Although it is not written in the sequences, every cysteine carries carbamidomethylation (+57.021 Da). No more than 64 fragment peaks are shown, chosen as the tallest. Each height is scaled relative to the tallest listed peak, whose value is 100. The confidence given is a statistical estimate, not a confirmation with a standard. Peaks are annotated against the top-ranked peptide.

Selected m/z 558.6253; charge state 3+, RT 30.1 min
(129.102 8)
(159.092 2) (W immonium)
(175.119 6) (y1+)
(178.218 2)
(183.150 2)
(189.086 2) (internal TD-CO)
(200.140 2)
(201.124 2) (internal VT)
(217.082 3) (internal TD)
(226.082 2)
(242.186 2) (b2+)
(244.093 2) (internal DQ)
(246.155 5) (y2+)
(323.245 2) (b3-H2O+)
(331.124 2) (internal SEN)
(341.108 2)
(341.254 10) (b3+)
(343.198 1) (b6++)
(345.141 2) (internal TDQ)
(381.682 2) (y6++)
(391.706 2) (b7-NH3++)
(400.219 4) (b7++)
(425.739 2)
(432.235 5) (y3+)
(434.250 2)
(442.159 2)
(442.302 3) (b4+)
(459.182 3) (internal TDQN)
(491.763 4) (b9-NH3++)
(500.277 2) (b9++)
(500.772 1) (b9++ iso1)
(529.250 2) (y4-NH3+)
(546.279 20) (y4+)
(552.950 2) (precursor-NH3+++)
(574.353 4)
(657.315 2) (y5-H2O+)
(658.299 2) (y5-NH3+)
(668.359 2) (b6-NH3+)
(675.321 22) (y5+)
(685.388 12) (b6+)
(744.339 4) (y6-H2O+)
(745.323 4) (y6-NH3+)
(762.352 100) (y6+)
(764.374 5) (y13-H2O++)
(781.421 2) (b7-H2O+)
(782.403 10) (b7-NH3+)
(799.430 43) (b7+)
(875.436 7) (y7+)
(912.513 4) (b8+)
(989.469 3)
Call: KLVTDQNISENWAR
Confidence: 0.99
Chemical formula: C72H116N22O24
Theoretical neutral mass: 1672.8533 Da
Matched intensity: 91%
Cleavages seen: 11 of 13
Observed mass: 1672.854 Da
Stretches of unproven order: K1-L2, D5-Q6

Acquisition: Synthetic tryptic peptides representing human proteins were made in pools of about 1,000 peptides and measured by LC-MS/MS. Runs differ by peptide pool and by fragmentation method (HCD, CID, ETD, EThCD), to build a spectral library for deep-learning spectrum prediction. Sample details: run type: standard; material: synthetic tryptic peptide pool. MS instrument: Orbitrap Fusion ETD | fragmentation: HCD. Sample: chemically synthesised peptides.